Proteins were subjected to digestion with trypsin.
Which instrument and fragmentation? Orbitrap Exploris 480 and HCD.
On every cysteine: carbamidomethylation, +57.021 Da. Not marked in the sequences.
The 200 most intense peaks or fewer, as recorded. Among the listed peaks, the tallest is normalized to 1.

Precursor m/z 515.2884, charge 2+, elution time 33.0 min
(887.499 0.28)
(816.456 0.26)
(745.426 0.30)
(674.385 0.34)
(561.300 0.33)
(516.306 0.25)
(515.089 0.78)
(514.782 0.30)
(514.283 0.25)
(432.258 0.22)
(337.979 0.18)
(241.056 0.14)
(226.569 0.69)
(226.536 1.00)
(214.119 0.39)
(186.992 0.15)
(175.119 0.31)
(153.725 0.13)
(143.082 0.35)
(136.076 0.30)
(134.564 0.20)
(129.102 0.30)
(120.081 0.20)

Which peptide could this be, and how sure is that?
AAAAALEGISR (confidence 0.99)

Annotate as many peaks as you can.
143.082 = b_2; 175.119 = y_1; 214.119 = b_3; 432.258 = y_4; 561.300 = y_5; 674.385 = y_6; 745.426 = y_7; 816.456 = y_8; 887.499 = y_9

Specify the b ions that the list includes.
b2 and b3.

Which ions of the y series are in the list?
y1, y4, y5, y6, y7, y8 and y9.

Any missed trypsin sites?
No site was missed.